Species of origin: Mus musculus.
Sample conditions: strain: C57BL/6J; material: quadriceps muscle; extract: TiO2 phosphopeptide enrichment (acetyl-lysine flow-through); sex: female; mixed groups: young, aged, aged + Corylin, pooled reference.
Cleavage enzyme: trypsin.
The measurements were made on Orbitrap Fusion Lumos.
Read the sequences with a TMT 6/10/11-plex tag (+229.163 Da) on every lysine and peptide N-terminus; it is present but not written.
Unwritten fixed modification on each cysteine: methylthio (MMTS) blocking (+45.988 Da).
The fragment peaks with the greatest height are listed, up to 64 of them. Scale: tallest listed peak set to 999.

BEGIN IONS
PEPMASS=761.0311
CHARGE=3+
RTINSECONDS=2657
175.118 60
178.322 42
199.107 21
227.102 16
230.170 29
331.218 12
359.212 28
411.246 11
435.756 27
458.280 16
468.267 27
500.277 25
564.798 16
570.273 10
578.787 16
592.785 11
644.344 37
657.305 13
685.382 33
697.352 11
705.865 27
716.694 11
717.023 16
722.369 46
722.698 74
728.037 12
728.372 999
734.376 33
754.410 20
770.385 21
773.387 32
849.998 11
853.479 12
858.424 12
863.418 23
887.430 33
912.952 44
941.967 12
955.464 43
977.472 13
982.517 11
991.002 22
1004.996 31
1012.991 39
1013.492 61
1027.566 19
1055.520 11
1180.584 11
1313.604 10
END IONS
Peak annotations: y1 +R at 175.118, y3 +HV at 411.246, y4 +G at 468.267, y7++ +VFR at 435.756, y8++ +E at 500.277, y9++ +E at 564.798, b1 +E at 359.212, b2 +V at 458.280, b4 +GE at 644.344, b5 +E at 773.387, b6 +N at 887.430, y6-NH3 at 754.410, y7-NH3 at 853.479, y8-NH3 at 982.517, y12-H3PO4++ at 705.865, y13-H3PO4++ at 770.385, y15-H3PO4++ at 863.418, y16-H3PO4++ at 912.952, b8-H3PO4 at 1055.520, b10-H3PO4 at 1313.604, b13-H3PO4++ at 858.424, b15-H3PO4++ at 955.464, b16-H3PO4++ at 1004.996, a1 at 331.218, prec-H3PO4+++ at 728.372, intact tag at 230.170
Call: EVGEENVS[+79.9663]EEVFRGHVR
Confidence in the match: secure, 99%
Mods: phosphorylation on S8
Calculated monoisotopic mass: 2280.0739 Da
Intensity explained: 74%
Backbone bonds with an ion: 11 of 16
Protein: Histidine-rich calcium-binding protein (Hrc, Q9WVE4)